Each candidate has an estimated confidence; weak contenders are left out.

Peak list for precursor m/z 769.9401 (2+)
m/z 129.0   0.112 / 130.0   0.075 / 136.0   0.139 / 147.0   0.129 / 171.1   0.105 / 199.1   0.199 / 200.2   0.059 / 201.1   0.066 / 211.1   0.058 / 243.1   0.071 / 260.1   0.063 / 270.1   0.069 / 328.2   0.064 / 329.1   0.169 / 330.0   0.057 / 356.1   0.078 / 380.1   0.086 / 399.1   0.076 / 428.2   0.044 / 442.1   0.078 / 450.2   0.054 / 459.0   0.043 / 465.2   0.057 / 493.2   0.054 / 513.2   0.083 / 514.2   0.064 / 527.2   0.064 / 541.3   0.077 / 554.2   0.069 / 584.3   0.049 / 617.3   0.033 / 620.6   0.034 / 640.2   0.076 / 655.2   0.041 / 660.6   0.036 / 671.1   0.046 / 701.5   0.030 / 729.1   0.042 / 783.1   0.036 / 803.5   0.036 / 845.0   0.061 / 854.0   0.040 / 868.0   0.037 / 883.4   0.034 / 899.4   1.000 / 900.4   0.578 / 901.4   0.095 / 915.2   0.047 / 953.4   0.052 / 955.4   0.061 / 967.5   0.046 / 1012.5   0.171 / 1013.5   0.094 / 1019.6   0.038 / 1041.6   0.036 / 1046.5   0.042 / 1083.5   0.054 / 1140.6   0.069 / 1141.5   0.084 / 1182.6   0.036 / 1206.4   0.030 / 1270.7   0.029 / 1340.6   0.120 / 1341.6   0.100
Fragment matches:
y4+: 459.0
y8+: 899.4
y8++: 450.2
y9+ +I: 1012.5
y10+ +Q: 1140.6
y12+ +AE: 1340.6
b2+ +VV: 199.1
b3+ +A: 270.1
b4+ +E: 399.1
b5+ +Q: 527.2
b6+ +I: 640.2
y4-NH3+: 442.1
a2+: 171.1
y8+ iso1: 900.4
y9+ iso1: 1013.5
y12+ iso1: 1341.6
Call: VVAEQIPMLVQGVR (99%)
Modified residues: none
Theoretical neutral mass: 1537.8650 Da
Precursor mass error: +0.4 ppm
Share of listed intensity explained: 50%
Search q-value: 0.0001
Neutral mass: 1537.866 Da
Stretches of unproven order: P7-V10, Q11-R14

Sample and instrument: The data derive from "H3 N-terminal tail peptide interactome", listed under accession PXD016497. Taxon: Xenopus laevis. Experimental condition: material: egg extract; extract: biotinylated H3.3 N-terminal tail peptide pull-down, streptavidin beads. enzyme=trypsin. Fragmentation: HCD; instrument: Orbitrap Fusion. Low-resolution MS/MS; allow 0.5 m/z on fragment masses.